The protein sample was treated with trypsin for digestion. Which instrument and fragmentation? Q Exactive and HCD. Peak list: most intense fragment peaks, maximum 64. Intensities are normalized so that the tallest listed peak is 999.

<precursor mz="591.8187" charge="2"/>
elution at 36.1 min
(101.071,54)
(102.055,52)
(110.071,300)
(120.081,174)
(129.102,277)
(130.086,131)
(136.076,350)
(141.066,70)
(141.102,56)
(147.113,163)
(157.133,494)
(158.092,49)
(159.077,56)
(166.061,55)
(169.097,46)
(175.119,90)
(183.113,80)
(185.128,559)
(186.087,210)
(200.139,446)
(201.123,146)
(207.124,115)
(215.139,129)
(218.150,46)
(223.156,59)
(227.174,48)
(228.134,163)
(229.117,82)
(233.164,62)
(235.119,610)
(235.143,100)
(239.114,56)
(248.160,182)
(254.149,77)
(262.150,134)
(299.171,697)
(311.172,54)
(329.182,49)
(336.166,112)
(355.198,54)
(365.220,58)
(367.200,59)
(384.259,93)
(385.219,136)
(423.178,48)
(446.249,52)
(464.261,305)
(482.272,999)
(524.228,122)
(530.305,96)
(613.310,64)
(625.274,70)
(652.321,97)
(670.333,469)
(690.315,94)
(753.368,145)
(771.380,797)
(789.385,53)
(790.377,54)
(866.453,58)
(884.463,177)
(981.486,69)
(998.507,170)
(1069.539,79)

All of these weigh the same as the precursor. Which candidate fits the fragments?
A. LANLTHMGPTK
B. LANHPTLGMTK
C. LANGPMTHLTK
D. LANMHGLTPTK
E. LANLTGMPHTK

Answer E: LANLTGMPHTK. Per candidate, the matched b and y ions number 9 for A, 7 for B, 7 for C, 7 for D and 12 for E.

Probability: 0.99
Peaks accounted for: 482.272 [y4]; 771.380 [y7]; 299.171 [b3]; 235.119 [int PH]; 185.128 [b2]; 157.133 [a2]; 670.333 [y6]; 200.139 [int NL-28]; 464.261 [y4-18]; 110.071 [H immonium]; 129.102 [y1-18]; 186.087 [int AN]; 248.160 [y2]; 884.463 [y8]; 998.507 [y9]; 228.134 [int NL]; 147.113 [y1]; 753.368 [y7-18]; 385.219 [y3]; 130.086 [y1-17]; 215.139 [int LT]; 207.124 [int PH-28]; 336.166 [int PHT]; 652.321 [y6-18]; 1069.539 [y10]; 141.066 [int TG-18]; 981.486 [y9-17]; 613.310 [y5]; 866.453 [y8-18]; 159.077 [int TG]; 239.114 [int HT]; 311.172 [int NLT-18]; 158.092 [int AN-28]; 329.182 [int NLT]; 423.178 [int GMPH]